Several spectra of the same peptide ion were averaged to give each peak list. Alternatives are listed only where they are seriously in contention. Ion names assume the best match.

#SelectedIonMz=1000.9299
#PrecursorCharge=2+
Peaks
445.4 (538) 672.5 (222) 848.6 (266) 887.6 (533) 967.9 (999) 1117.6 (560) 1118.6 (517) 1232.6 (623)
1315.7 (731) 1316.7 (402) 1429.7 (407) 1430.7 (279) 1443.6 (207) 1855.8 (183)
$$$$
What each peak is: y4 445.4, y8 887.6, y10 1117.6, y11 1232.6, y12-H2O 1315.7, y12-H2O M+1 1316.7, y13-H2O 1429.7, b11 1443.6
Rank 1: FY[Phospho]YNTDDDTDIINAIK
Certainty: 45%
Other contenders: FYY[Phospho]NTDDDTDIINAIK (30%); FYYNT[Phospho]DDDTDIINAIK (10%)
The fragments leave the site open.

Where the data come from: Source species: Plasmodium falciparum. Dissociation method: CID. Fragment masses are of low resolution, good to about 0.5 m/z.